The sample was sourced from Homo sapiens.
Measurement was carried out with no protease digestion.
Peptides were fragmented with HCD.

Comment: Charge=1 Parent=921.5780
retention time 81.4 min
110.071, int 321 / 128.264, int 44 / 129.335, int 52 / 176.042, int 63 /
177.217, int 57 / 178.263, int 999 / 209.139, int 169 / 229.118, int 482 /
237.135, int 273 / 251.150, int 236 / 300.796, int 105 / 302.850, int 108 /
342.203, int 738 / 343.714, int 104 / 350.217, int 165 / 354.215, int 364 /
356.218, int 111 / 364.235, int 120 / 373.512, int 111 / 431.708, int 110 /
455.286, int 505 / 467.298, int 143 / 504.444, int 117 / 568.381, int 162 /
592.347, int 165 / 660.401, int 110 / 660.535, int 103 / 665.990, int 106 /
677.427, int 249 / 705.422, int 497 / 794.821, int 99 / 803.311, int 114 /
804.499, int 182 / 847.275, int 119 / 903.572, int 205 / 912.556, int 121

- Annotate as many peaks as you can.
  {"354.22": "y3 +HVV", "467.30": "y4 +L", "229.12": "b2 +VE", "342.20": "b3 +I", "455.29": "b4 +I", "804.50": "b7 +LHV", "903.57": "parent-H2O", "209.14": "int. HV-CO", "237.14": "int. HV", "251.15": "int. LH", "350.22": "int. LHV", "356.22": "int. EII", "364.24": "int. ILH", "110.07": "immonium H"}

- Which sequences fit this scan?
  * VEIILHVV, 0.99

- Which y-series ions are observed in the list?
  y3 and y4.

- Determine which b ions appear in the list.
  b2, b3, b4 and b7.

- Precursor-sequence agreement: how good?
  The calculated value is m/z 921.5768, and the resulting error is +1.3 ppm.